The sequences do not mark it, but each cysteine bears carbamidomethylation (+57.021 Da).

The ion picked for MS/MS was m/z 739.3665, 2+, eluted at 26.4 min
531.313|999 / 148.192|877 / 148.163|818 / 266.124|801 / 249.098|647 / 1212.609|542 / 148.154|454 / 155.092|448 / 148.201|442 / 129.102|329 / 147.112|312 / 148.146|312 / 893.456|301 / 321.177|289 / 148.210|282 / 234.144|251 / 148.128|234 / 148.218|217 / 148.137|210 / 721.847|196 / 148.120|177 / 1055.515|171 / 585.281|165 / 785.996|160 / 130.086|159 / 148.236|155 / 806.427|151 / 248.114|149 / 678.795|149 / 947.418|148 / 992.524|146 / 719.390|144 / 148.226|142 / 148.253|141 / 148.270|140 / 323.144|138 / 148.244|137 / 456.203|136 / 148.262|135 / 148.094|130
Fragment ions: y1 +K 147.11, y2 +S 234.14, y3 +S 321.18, y5 +PI 531.31, y7 +ST 719.39, y8 +S 806.43, y9 +S 893.46, y10 +V 992.52, y12 +GY 1212.61, b2 +HQ 266.12, b3 +G 323.14, b5 +YV 585.28, b9 947.42, y1-H2O 129.10, y1-NH3 130.09, b2-H2O 248.11, b2-NH3 249.10
Leading candidate: HQGYVSSSTPISSK (confidence 99%)
Chemical formula: C63H100N18O23
Calculated mass: 1476.7209 Da
Precursor mass error: -1.6 ppm
Backbone bonds with an ion: 10 of 13
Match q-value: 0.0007
Neutral mass: 1476.718 Da
Order not shown by the fragments: H1-Q2, S8-T9, P10-I11

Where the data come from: For digestion, trypsin was used. Acquisition instrument: Orbitrap Fusion.